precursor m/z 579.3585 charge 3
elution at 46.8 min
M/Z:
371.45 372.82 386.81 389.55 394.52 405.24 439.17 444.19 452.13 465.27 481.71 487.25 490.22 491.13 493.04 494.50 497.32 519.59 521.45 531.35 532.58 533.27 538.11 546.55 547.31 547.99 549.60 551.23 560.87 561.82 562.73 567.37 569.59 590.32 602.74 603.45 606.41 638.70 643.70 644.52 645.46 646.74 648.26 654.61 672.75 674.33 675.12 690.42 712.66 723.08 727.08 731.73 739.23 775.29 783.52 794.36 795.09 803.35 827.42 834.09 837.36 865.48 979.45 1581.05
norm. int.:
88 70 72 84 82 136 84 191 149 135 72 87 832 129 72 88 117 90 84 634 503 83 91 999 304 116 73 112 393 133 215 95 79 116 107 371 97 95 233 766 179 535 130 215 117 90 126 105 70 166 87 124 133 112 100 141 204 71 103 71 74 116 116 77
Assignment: IGLSRPAVANIISGLVR (confidence 0.99)
Mods: none; Elemental formula: C77H138N24O21; Intensity explained: 49%; Bonds covered: 10 of 16; Taxon: Trichococcus patagoniensis; Observed mass: 1735.054 Da
Fragment assignments: 444.19: y4, 490.22: b10^2+, 521.45: y10^2+, 531.35: y5, 546.55: b11^2+, 547.99: y11-H2O^2+, 603.45: b12^2+, 606.41: b6-H2O, 644.52: y6, 645.46: y6 isotope, 646.74: b13^2+, 723.08: b15-H2O^2+, 727.08: y14^2+, 731.73: b15^2+, 783.52: y15^2+, 794.36: b8, 865.48: b9, 979.45: b10

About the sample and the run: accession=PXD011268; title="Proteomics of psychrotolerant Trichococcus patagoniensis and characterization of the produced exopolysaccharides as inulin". Sample organism: Trichococcus patagoniensis. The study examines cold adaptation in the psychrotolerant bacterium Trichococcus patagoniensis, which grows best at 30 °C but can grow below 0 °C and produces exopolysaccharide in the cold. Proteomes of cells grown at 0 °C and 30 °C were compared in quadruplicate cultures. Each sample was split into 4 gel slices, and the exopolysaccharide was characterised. Sample conditions: strain: DSM 18806T; material: cells; treatment: growth at 30 °C; extract: French press lysate, in-gel tryptic digest; fraction: gel slice b. Proteolysis: trypsin. The mass spectrometer used was LTQ Orbitrap, with CID as the fragmentation method. Fragments were measured at unit resolution, so match them within 0.5 m/z.